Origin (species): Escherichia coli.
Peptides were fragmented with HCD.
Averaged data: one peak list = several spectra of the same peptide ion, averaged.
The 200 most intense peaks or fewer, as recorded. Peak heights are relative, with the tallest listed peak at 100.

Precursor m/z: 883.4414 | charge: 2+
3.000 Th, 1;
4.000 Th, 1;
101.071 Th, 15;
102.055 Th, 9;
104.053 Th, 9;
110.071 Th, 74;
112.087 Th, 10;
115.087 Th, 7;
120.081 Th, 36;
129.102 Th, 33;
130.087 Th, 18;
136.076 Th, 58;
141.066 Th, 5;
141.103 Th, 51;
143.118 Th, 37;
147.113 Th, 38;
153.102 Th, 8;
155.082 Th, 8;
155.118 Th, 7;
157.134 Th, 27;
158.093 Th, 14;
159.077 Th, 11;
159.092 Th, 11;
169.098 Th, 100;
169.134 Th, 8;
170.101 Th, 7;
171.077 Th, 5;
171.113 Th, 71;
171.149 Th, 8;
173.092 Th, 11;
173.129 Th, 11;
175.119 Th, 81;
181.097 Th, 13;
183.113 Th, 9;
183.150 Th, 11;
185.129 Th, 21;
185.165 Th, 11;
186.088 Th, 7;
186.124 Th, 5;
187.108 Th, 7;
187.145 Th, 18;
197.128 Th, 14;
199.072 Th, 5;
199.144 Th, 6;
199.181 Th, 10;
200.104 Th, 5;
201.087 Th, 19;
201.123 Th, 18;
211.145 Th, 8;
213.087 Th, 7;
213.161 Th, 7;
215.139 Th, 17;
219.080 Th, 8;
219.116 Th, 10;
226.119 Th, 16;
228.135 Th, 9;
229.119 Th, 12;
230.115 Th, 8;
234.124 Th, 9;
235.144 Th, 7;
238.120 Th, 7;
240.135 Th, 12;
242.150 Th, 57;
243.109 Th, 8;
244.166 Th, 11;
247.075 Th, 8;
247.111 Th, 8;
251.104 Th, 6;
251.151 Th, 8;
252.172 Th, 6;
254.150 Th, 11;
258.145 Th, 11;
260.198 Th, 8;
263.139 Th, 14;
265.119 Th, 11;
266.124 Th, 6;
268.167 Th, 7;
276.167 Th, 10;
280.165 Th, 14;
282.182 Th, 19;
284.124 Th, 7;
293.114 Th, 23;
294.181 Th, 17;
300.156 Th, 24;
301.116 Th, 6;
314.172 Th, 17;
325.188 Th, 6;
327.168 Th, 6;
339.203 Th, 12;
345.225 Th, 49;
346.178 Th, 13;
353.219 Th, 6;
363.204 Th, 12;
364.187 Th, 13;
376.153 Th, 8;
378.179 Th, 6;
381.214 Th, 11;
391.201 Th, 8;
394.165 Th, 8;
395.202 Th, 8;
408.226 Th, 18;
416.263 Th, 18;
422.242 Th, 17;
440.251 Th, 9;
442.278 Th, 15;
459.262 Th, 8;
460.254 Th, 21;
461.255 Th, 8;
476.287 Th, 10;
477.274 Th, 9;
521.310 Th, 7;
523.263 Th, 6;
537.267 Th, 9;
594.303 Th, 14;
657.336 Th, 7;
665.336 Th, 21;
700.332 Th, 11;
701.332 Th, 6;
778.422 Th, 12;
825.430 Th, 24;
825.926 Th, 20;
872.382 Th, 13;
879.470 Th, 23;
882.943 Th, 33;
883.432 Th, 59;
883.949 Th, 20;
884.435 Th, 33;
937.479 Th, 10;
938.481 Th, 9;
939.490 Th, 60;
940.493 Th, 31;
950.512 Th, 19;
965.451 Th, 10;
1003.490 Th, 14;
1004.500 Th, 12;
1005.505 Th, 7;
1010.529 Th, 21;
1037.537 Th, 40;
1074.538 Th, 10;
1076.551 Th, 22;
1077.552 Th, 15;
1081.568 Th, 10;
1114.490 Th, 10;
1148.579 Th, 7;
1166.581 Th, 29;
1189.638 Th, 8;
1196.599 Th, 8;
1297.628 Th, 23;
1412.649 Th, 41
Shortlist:
1) PAIGTVLNQGDYENFK | 0.99
Theoretical neutral mass: 1764.8683 Da
Explained intensity: 28%
Bonds covered: 11 of 15
Source protein: Translocation and assembly module subunit TamA (tamA, P0ADE4)
Taxon: Escherichia coli
Residues the ladder does not order: P1-A2, V6-L7, N8-Q9, G10-D11
Labelled peaks:
- immonium Q, 101.07
- immonium E, 102.06
- immonium F, 120.08
- y1-H2O+, 129.10
- y1-NH3+, 130.09
- immonium Y, 136.08
- a2+, 141.10
- y1+, 147.11
- b2+, 169.10
- b2+ isotope, 170.10
- internal-GTV-H2O, 240.14
- internal-AIG, 242.15
- internal-GTV, 258.15
- y2-H2O+, 276.17
- b3+, 282.18
- y2+, 294.18
- internal-QGD, 301.12
- b4+, 339.20
- y3-NH3+, 391.20
- y3+, 408.23
- b5-H2O+, 422.24
- b5+, 440.25
- b6-H2O+, 521.31
- y4+, 537.27
- y5+, 700.33
- y5+ isotope, 701.33
- y7+, 872.38
- prec++, 883.43
- prec++ isotope, 883.95
- y9+, 1114.49